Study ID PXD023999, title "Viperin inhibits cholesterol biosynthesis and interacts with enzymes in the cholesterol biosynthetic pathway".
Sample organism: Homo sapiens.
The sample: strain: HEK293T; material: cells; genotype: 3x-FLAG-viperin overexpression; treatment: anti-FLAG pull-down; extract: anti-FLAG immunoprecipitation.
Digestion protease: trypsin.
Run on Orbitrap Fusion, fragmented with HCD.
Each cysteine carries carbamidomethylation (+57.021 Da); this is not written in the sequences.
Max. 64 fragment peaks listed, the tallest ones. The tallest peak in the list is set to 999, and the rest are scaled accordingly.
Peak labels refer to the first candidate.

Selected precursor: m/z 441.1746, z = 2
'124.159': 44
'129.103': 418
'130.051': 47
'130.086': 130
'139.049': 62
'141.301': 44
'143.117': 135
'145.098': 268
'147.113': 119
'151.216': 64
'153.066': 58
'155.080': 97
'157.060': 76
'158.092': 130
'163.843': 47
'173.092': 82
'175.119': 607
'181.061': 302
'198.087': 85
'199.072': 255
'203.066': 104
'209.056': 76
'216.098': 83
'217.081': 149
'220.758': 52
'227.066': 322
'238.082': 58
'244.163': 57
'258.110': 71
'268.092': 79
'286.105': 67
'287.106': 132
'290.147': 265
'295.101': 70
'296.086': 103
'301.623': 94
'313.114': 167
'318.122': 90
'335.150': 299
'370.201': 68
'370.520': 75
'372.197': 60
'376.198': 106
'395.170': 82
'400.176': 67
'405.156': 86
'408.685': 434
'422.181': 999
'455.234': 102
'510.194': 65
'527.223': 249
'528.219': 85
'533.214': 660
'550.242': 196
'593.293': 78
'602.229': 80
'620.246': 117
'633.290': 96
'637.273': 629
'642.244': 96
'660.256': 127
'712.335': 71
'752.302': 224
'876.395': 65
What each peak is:
- y_3, 422.18
- y_4-NH3, 533.21
- y_5, 637.27
- y_1, 175.12
- b_2-H2O, 227.07
- y_2, 335.15
- y_6, 752.30
- y_4, 550.24
- a_2, 217.08
- y_1-NH3, 158.09
- y_5-NH3, 620.25
- DS internal, 203.07
- y_2-NH3, 318.12
- y_3-NH3, 405.16
- SQ-H2O internal, 198.09
- SQ internal, 216.10
Candidates, best first:
1. EDSQSCR (0.99)
Theoretical neutral mass: 880.3345 Da
Mass error: +0.2 ppm
Explained intensity: 46%
Cleavages seen: 6 of 6
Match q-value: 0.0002
Source protein: MMS19 nucleotide excision repair protein homolog (MMS19, Q96T76)
Taxon: Homo sapiens
Order not fixed by the main ion series: none